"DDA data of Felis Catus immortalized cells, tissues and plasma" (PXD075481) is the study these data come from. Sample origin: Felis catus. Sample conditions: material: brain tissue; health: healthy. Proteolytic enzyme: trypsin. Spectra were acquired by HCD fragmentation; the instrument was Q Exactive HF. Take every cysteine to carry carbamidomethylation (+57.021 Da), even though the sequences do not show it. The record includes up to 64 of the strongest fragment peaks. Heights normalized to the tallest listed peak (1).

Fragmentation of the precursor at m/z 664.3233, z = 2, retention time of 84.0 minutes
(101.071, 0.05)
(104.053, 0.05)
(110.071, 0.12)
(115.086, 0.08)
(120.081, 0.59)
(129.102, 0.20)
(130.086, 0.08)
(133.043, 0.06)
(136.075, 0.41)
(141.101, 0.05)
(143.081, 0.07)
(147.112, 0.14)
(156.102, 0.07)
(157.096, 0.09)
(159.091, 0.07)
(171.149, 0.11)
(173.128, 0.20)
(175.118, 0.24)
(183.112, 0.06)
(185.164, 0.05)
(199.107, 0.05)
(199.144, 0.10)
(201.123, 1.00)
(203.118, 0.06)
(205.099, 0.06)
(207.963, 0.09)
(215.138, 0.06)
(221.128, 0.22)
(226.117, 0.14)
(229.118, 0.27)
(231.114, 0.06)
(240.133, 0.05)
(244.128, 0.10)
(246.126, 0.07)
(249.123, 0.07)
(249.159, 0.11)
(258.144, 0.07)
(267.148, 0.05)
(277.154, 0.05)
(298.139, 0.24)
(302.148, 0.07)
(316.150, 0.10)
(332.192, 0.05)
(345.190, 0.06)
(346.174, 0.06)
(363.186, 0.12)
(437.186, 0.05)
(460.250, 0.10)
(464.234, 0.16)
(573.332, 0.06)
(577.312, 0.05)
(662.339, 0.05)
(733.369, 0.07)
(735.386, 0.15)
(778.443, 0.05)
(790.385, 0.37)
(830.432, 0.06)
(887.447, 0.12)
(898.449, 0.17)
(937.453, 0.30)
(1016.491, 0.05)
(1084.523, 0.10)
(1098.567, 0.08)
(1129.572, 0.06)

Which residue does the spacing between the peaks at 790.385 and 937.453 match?
The observed gap, 147.068, agrees with the residue mass of phenylalanine (F), 147.068.

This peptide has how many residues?
The peptide has 12 residues.

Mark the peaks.
m/z 120.081: immonium F
m/z 790.385: y7
m/z 937.453: y8
m/z 175.118: y1
m/z 226.117: b3-H2O
m/z 244.128: b3
m/z 1084.523: y9
m/z 460.250: y4
m/z 115.086: a2
m/z 733.369: y6
m/z 143.081: b2
m/z 133.043: immonium C(cam)
m/z 573.332: y5

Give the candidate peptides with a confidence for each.
AATFFGCIGIDR 0.99
Probable co-eluting peptide: DISLYASLTSEK (2+, m/z 663.84): y1 147.112, b2 229.118, b3 316.150, y3 363.186, y4 464.234, y7 735.386, y8 898.449, y10 1098.567